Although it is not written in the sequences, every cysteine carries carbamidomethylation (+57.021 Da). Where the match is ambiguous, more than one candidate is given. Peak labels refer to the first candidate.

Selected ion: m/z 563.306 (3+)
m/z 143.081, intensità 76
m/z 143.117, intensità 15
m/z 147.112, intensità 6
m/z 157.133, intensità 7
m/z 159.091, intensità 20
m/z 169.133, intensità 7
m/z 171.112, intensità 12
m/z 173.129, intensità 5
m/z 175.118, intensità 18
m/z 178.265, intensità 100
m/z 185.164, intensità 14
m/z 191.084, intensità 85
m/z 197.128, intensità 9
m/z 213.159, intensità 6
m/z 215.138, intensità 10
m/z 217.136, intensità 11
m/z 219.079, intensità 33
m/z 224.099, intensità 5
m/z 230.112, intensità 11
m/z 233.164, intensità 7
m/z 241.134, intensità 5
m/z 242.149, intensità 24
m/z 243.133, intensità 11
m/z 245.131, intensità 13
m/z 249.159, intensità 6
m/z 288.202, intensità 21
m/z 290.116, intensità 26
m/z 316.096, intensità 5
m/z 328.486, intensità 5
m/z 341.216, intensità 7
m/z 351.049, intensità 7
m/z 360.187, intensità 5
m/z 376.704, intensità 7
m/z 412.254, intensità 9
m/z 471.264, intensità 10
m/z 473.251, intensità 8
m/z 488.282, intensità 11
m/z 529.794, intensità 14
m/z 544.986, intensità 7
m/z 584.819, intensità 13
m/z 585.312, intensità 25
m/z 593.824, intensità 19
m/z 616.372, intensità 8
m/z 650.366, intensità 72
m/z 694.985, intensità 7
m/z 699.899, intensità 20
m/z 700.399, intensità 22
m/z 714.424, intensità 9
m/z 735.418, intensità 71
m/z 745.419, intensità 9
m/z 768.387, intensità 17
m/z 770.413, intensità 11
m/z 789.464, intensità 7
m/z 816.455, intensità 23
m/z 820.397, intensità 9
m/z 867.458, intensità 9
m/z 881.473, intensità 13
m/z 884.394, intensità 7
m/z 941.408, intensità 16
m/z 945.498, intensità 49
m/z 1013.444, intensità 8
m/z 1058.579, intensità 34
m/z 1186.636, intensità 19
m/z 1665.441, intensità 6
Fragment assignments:
  175.118 y1 +R
  288.202 y2 +L
  488.282 y4 +AE
  616.372 y5 +K
  745.419 y6 +E
  816.455 y7 +A
  945.498 y8 +E
  473.251 y8²⁺
  1058.579 y9 +I
  529.794 y9²⁺
  1186.636 y10 +Q
  593.824 y10²⁺
  650.366 y11²⁺ +L
  699.899 y12²⁺ +V
  735.418 y13²⁺ +A
  219.079 b2 +SM
  290.116 b3 +A
  584.819 y10-H2O²⁺
  585.312 y10-NH3²⁺
  191.084 a2
  143.117 internal AV-CO
  171.112 internal AV
  185.164 internal VL-CO
  213.159 internal VL
  215.138 internal IE-CO
  242.149 internal LQ
  243.133 internal IE
  341.216 internal VLQ
  412.254 internal AVLQ
  700.399 y12²⁺ 13C
Call: SMAVLQIEAEKAELR
Assignment confidence: almost certain
Molecular formula: C72H126N20O24S
Matched intensity: 61%
Bond coverage: 12 of 14
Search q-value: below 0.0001
Precursor neutral mass: 1686.896 Da

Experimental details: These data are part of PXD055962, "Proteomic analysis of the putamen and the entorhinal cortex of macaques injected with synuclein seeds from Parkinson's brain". Experimental condition: organism: Papio (baboon). Protease: trypsin. The mass spectrometer used was Orbitrap Fusion Lumos, with HCD as the fragmentation method.